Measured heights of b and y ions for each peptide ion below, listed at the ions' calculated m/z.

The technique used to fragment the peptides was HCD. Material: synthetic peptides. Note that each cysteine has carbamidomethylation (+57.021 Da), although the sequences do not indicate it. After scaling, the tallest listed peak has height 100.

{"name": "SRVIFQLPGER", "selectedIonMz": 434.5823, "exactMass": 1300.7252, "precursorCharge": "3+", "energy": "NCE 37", "ions": [[175.119, 22, "y1"], [229.622, 20, "y4²⁺"], [244.140, 8, "b2"], [302.184, 2, "b5²⁺"], [304.162, 2, "y2"], [343.209, 9, "b3"], [361.183, 22, "y3"], [456.293, 38, "b4"], [458.236, 100, "y4"], [571.320, 11, "y5"], [603.361, 30, "b5"], [699.378, 2, "y6"], [731.420, 35, "b6"], [844.504, 1, "b7"]]}

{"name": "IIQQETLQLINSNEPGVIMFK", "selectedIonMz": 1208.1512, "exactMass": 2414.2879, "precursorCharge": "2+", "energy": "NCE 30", "ions": [[147.113, 8, "y1"], [227.175, 8, "b2"], [294.181, 21, "y2"], [355.234, 17, "b3"], [425.222, 43, "y3"], [483.293, 11, "b4"], [538.306, 36, "y4"], [612.335, 15, "b5"], [637.374, 2, "y5"], [694.396, 3, "y6"], [713.383, 26, "b6"], [791.448, 100, "y7"], [826.467, 14, "b7"], [902.487, 4, "y16²⁺"], [920.491, 13, "y8"], [954.525, 27, "b8"], [1034.534, 9, "y9"], [1121.566, 20, "y10"], [1180.694, 8, "b10"], [1235.609, 47, "y11"], [1348.693, 38, "y12"], [1461.777, 30, "y13"], [1589.836, 17, "y14"], [1702.920, 6, "y15"], [1803.967, 4, "y16"]]}

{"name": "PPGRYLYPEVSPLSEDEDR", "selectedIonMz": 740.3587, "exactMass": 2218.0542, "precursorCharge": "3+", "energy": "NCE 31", "ions": [[175.119, 31, "y1"], [195.113, 3, "b2"], [290.146, 15, "y2"], [342.695, 7, "b6²⁺"], [408.235, 3, "b4"], [419.188, 20, "y3"], [424.227, 28, "b7²⁺"], [432.191, 2, "y7²⁺"], [472.753, 13, "b8²⁺"], [480.717, 62, "y8²⁺"], [524.233, 16, "y9²⁺"], [534.215, 15, "y4"], [537.274, 80, "b9²⁺"], [586.809, 34, "b10²⁺"], [630.325, 30, "b11²⁺"], [663.258, 13, "y5"], [678.851, 5, "b12²⁺"], [684.383, 12, "b6"], [686.815, 10, "y12²⁺"], [735.393, 3, "b13²⁺"], [750.290, 62, "y6"], [847.446, 47, "b7"], [863.374, 28, "y7"], [960.427, 100, "y8"], [1012.982, 5, "y17²⁺"], [1047.459, 53, "y9"], [1061.508, 37, "y18²⁺"], [1073.542, 36, "b9"], [1146.527, 18, "y10"], [1172.610, 13, "b10"], [1259.642, 12, "b11"], [1275.570, 6, "y11"], [1372.623, 8, "y12"]]}

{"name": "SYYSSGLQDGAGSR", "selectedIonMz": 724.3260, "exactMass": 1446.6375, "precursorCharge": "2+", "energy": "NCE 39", "ions": [[175.119, 36, "y1"], [251.103, 56, "b2"], [319.172, 12, "y3"], [390.210, 5, "y4"], [414.166, 6, "b3"], [447.231, 100, "y5"], [562.258, 31, "y6"], [690.317, 34, "y7"], [803.401, 10, "y8"], [860.422, 41, "y9"], [947.454, 43, "y10"], [1034.486, 62, "y11"], [1197.549, 25, "y12"]]}

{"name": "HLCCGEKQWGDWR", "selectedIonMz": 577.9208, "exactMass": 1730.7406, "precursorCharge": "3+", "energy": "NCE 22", "ions": [[175.119, 3, "y1"], [251.150, 14, "b2"], [361.198, 71, "y2"], [507.218, 14, "b8²⁺"], [533.247, 4, "y4"], [600.258, 12, "b9²⁺"], [686.282, 100, "b11²⁺"], [719.326, 19, "y5"], [741.306, 30, "y11²⁺"], [757.276, 13, "b6"], [797.848, 17, "y12²⁺"], [847.385, 8, "y6"], [885.371, 12, "b7"]]}